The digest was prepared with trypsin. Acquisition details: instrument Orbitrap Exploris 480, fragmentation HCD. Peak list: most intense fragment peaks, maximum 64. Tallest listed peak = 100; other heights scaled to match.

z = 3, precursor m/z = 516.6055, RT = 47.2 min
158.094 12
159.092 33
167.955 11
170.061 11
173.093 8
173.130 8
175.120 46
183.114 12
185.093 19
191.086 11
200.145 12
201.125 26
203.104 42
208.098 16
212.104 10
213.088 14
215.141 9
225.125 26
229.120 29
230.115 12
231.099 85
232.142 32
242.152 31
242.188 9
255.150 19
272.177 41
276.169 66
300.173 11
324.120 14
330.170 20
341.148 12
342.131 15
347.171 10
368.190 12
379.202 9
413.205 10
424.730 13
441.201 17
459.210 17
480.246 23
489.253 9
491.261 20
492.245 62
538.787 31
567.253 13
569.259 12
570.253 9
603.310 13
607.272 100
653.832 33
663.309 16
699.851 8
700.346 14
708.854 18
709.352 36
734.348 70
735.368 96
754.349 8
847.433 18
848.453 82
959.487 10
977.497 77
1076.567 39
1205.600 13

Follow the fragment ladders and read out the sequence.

Precursor m/z 516.6055 at 3+ works out to 1546.795 Da neutral mass.

The y series goes from the C-terminus, and its starting value is water plus a proton (19.018):
y1 175.120: +156.102 = R
y2 276.169: +101.049 = T
y4 492.245: +216.076 = a gap that may be D + T, or E + S (this step gives no order)
y5 607.272: +115.027 = D
y6 735.368: +128.096 = K
y7 848.453: +113.085 = L/I
y8 977.497: +129.044 = E
y9 1076.567: +99.070 = V
y10 1205.600: +129.033 = E
Going from the last y ion to the whole peptide (MH+): 342.20 = a gap, left open

Partial sequence: [342.20]EVELKD[216.076]TR. Mass does not tell L from I, so L stands for either.

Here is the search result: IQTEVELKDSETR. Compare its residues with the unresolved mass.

342.20 Da is IQT, whose residues add up to 342.190.
216.076 Da is SE, whose residues add up to 216.075.
Total: 1546.784 Da calculated, 1546.795 Da from the precursor.

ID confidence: high, 99%
Fragment annotation:
y5	607.27
y6	735.37
TE internal	231.10
y7	848.45
y8	977.50
y2	276.17
y4	492.25
y1	175.12
TE-CO internal	203.10
y9	1076.57
y12-NH3 2+	709.35
y11 2+	653.83
b2	242.15
y9 2+	538.79
EV internal	229.12
EV-CO internal	201.13
b2-NH3	225.13
y8-H2O 2+	480.25
TEV internal	330.17
y12-H2O 2+	708.85
TEVE internal	459.21
TE-H2O internal	213.09
y10	1205.60
y7 2+	424.73
y10 2+	603.31
y6 2+	368.19
y1-NH3	158.09
QT internal	230.12
QT-H2O internal	212.10
y8-H2O	959.49
y8 2+	489.25
LK internal	242.19
Probable second peptide in the scan: WLAGDAASSR (2+), giving b2 300.17, y5 491.26, y7 663.31, y8 734.35, y9 847.43